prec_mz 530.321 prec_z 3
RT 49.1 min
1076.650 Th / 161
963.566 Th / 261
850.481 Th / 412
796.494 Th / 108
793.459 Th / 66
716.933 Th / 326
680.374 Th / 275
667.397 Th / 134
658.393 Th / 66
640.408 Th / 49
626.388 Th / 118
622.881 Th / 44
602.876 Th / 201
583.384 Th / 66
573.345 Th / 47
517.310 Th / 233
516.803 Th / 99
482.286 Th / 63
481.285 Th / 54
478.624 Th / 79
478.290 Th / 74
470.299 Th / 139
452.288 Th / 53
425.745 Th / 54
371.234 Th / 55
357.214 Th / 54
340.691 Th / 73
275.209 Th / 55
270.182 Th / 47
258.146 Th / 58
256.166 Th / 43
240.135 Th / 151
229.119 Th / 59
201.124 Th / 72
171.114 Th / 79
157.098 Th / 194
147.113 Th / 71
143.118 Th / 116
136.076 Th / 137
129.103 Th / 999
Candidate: GVVEKLIGLYNQKK - confident
Elemental formula: C73H125N19O20 | Matched intensity: 91% | Protein match: Synaptic vesicle membrane protein VAT-1 homolog-like (VAT1L, Q9HCJ6) | Organism: Homo sapiens | Residues the ladder does not order: G1-V2, N11-Q12
Identified fragments:
ion	m/z
a2	129.10
imm(Y)	136.08
int(IG-CO)	143.12
y1	147.11
b2	157.10
int(IG)	171.11
int(VE-CO)	201.12
int(VE)	229.12
int(EK-H2O)	240.14
b3	256.17
int(EK)	258.15
y2	275.21
y5++	340.69
int(VEK)	357.21
y7++	425.75
int(VEKL)	470.30
y12+++	478.29
y12+++ iso1	478.62
y8++	482.29
y4	517.31
y10++	602.88
b6	626.39
y11-H2O++	658.39
y11++	667.40
y5	680.37
y12++	716.93
y6	793.46
b8	796.49
y7	850.48
y8	963.57
y9	1076.65

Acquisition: Taxon: Homo sapiens. Proteolytic enzyme: trypsin. Fragmented by HCD.